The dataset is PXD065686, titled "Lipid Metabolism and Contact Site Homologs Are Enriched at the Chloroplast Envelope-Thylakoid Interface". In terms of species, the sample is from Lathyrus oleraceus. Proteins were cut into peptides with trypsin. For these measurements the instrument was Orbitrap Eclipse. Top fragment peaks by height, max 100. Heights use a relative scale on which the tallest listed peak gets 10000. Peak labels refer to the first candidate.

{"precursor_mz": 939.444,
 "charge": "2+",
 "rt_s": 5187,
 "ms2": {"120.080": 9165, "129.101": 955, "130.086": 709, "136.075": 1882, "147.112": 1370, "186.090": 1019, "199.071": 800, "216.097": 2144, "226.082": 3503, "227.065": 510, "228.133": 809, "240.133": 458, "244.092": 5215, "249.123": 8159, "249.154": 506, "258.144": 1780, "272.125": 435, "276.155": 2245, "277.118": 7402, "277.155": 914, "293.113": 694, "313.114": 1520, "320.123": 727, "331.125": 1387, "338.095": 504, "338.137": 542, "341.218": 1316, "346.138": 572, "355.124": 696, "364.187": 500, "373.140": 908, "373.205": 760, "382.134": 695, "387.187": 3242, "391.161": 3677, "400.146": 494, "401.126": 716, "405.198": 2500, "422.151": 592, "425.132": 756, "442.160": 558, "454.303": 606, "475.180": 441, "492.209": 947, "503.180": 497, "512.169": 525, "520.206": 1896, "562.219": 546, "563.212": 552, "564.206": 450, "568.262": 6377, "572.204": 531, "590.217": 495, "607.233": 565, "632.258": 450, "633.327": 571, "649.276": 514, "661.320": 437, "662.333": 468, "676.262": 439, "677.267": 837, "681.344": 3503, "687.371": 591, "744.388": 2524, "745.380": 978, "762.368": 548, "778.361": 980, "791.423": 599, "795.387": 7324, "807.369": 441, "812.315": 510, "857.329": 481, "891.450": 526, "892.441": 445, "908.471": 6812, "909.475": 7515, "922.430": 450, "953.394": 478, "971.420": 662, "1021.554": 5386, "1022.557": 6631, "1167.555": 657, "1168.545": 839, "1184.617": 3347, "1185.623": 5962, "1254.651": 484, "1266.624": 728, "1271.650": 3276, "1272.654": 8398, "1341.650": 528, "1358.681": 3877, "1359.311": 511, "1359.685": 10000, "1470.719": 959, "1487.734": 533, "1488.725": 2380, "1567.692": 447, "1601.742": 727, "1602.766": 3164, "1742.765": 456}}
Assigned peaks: 147.112: y1, 276.155: y2, 405.198: y3, 568.262: y4, 681.344: y5, 795.387: y6, 908.471: y7, 1021.554: y8, 1184.617: y9, 1271.650: y10, 1358.681: y11, 1487.734: y12, 277.118: b2, 391.161: b3, 520.206: b4, 607.233: b5, 857.329: b7, 129.101: y1-H2O, 130.086: y1-NH3, 258.144: y2-H2O, 387.187: y3-H2O, 778.361: y6-NH3, 891.450: y7-NH3, 1341.650: y11-NH3, 503.180: b4-NH3, 676.262: b6-H2O, 953.394: b8-NH3, 249.123: a2, 492.209: a4, 216.097: int EN-CO, 226.082: int EN-H2O, 228.133: int LN, 244.092: int EN, 277.155: int YL, 293.113: int YE, 313.114: int NES-H2O, 320.123: int SSY-H2O, 331.125: int NES, 338.137: int SSY, 341.218: int LLN, 364.187: int SYL, 454.303: int LLNL, 120.080: immonium F, 136.075: immonium Y, 909.475: y7 iso1, 1022.557: y8 iso1
ID: FENESSYLLNLYEEK (high, 99%)
Calculated monoisotopic mass: 1876.8731 Da
Bond coverage: 13 of 14
Protein match: mTERF protein (KIW84_030751, A0A9D4XPB4)
Position in protein: 386-400
Protein's organism: Pisum sativum